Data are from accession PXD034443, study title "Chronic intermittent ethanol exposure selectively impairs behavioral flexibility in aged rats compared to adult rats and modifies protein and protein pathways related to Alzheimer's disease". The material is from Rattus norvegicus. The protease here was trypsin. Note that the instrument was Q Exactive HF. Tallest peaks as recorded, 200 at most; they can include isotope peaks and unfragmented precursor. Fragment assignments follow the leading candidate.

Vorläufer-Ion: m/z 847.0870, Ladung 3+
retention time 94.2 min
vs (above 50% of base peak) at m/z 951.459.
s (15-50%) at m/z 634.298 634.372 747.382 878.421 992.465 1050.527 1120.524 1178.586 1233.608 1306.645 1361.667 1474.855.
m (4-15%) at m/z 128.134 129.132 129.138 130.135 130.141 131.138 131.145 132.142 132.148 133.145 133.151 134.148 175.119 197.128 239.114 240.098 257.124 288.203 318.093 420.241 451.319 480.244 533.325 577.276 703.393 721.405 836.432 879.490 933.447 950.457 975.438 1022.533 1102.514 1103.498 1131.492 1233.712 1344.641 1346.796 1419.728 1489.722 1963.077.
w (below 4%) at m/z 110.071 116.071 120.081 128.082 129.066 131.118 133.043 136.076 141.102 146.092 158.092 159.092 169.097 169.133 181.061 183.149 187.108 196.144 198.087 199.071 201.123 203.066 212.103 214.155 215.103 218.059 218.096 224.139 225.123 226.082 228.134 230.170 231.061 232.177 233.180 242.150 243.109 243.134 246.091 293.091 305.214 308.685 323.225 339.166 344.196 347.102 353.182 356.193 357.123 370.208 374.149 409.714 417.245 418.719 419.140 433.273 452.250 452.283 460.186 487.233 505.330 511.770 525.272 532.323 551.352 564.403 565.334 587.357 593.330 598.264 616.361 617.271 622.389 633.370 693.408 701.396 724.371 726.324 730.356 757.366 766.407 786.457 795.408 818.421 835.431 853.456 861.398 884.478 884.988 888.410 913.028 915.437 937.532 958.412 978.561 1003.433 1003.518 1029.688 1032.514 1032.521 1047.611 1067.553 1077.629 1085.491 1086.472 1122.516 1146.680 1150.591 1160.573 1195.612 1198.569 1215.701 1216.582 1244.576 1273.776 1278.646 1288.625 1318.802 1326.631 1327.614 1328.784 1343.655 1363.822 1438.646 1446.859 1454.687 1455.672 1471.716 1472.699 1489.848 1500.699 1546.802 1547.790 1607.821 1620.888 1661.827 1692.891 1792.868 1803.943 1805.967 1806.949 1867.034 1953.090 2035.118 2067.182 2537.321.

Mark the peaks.
reporter 128.13; reporter 129.13; reporter 129.14; reporter 130.14; reporter 130.14; reporter 131.14; reporter 131.15; reporter 132.14; reporter 132.15; imm C(cam) 133.04; reporter 133.15; reporter 133.15; reporter 134.15; y1-NH3 158.09; y1 175.12; internal-DV-CO 187.11; internal-SD 203.07; internal-QL-CO 214.16; internal-DV 215.10; internal-GC[Carbamidomethyl] 218.06; internal-NM-CO 218.10; internal-EL-H2O 225.12; internal-VQ 228.13; internal-DD 231.06; internal-QL 242.15; internal-QN 243.11; internal-EL 243.13; internal-NM 246.09; internal-QQ 257.12; y2 288.20; intact tag 305.21; internal-SDD 318.09; internal-GC[Carbamidomethyl]E 347.10; internal-VQQ 356.19; internal-QQL 370.21; internal-QNM 374.15; y3 417.25; internal-TSDD 419.14; b1 420.24; internal-LGC[Carbamidomethyl]E 460.19; internal-LQNM 487.23; a2 505.33; b2 533.33; y4 577.28; b3-H2O 616.36; y5-NH3 617.27; y5 634.30; b3 634.37; a4 693.41; b4-H2O 703.39; b4 721.41; y6-NH3 730.36; y6 747.38; b5-H2O 818.42; b5 836.43; y7-NH3 861.40; y7 878.42; b6-H2O 933.45; b6 951.46; y8-NH3 975.44; y8 992.47; a7 1022.53; b7-H2O 1032.51; b7 1050.53; y9-H2O 1102.51; y9-NH3 1103.50; y9 1120.52; a8 1150.59; b8-H2O 1160.57; b8 1178.59; y10-NH3 1216.58; y10 1233.61; a9 1278.65; b9-H2O 1288.63; b9 1306.65; y11-H2O 1343.66; y11-NH3 1344.64; y11 1361.67; b10 1419.73; y12-H2O 1471.72; y12-NH3 1472.70; y12 1489.72; b12 1661.83; b13 1792.87

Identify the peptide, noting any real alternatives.
1) [TMTpro]-DLTSDDVQQLQNMLGC[Carbamidomethyl]ELR | 99%

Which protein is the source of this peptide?
cGMP-dependent 3',5'-cyclic phosphodiesterase (Pde2a, Q01062), residues 298 to 316.

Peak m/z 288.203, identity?
It is y2 at m/z 288.203: the last 2 residues (LR), charge 1+.